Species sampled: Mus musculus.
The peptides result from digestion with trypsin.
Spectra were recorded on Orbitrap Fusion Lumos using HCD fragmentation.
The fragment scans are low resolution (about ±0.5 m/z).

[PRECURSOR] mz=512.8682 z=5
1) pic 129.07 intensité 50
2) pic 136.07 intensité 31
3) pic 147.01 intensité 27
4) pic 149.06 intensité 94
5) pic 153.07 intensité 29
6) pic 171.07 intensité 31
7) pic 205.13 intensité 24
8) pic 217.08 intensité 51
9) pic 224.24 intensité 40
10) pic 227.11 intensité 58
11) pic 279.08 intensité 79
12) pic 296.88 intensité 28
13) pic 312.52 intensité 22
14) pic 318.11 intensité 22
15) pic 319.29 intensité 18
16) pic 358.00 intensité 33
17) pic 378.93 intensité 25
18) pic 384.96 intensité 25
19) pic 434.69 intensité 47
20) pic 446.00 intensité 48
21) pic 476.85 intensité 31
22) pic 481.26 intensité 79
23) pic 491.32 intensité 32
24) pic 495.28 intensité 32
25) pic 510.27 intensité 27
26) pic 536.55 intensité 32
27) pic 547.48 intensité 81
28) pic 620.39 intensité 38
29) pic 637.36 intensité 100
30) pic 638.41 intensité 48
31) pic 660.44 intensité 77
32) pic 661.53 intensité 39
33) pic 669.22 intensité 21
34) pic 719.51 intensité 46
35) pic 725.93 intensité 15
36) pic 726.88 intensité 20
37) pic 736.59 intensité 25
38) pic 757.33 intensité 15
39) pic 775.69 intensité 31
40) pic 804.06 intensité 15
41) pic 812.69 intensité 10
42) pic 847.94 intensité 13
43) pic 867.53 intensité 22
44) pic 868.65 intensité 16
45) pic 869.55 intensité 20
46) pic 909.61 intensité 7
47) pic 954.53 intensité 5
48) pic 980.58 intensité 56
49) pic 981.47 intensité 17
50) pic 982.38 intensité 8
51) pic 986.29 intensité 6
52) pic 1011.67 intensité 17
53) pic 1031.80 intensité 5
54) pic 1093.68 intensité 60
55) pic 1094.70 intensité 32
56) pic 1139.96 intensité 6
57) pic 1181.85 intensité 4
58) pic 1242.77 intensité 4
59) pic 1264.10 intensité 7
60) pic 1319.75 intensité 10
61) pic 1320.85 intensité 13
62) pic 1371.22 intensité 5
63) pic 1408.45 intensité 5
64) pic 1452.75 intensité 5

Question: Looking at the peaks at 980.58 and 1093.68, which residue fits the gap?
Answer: Subtraction gives 113.10, which matches the residue mass of leucine or isoleucine (L/I) (113.08).

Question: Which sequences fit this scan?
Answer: THLRDMIILPEMVGSMVGVYNGK [98%]

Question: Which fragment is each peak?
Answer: 637.36 y6, 547.48 b9^2+, 481.26 y4, 660.44 b11^2+, 1093.68 b9, 980.58 b8, 129.07 y1-H2O, 638.41 y6 iso1, 1094.70 b9 iso1, 536.55 b14^3+, 775.69 b13^2+, 136.07 imm(Y), 147.01 y1, 736.59 y7, 867.53 y8 or b7, 312.52 b5^2+, 318.11 y3, 981.47 b8 iso1, 1011.67 y10, 804.06 b14^2+, 725.93 b12^2+, 1319.75 b11, 1031.80 b19-H2O^2+, 954.53 y9

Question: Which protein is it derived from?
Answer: Small ribosomal subunit protein uS19 (Rps15, P62843), residues 78 to 100.